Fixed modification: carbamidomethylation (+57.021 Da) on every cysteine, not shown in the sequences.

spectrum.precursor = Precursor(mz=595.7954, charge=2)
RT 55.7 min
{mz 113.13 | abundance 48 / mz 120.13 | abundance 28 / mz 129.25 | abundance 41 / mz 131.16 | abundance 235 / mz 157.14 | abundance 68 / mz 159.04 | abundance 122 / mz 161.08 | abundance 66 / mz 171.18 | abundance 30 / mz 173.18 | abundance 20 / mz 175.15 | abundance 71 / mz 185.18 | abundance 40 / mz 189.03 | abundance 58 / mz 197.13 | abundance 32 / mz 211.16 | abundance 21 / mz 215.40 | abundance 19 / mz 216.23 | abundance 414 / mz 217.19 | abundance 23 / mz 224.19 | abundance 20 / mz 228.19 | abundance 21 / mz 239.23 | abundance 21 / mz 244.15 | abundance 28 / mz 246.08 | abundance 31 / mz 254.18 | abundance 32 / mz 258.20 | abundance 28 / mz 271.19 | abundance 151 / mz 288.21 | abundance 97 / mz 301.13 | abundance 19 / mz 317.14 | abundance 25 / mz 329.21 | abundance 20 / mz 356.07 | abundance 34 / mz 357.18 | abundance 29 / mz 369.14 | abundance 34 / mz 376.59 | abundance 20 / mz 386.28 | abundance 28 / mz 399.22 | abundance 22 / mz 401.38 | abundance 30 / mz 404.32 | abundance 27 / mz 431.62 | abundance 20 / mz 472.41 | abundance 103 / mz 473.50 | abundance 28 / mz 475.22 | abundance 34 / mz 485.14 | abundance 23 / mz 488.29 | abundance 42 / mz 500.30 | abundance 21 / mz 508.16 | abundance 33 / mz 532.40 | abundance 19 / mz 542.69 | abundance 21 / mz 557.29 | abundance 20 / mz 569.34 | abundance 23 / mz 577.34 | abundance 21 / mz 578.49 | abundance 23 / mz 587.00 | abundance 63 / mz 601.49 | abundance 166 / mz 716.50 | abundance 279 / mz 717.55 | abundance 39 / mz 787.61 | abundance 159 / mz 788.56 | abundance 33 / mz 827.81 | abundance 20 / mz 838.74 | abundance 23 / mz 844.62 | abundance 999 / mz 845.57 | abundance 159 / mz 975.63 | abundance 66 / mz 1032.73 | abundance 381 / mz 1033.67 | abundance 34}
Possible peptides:
#1 SAGMGADEALLR, probability 99%
Modified residues: none
Calculated mass: 1189.5761 Da
Bonds covered: 10 of 11
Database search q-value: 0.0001
Protein match: DNA-directed RNA polymerase subunit beta (rpoB, Q9RVV9)
Taxon: Deinococcus radiodurans
Observed mass: 1189.576 Da
Marked peaks:
ion	m/z
y1	175.15
y2	288.21
y3	401.38
y4	472.41
y5	601.49
y6	716.50
y7	787.61
y8	844.62
y9	975.63
y10	1032.73
b2	159.04
b3	216.23
b5	404.32
b6	475.22
y1-H2O	157.14
y2-NH3	271.19
b4-H2O	329.21
b5-H2O	386.28
a2	131.16
y4+i	473.50
y6+i	717.55
y7+i	788.56
y8+i	845.57
y10+i	1033.67

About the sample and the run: Proteins were digested with trypsin. Note that fragmentation was by HCD. Low-resolution MS/MS; allow 0.5 m/z on fragment masses.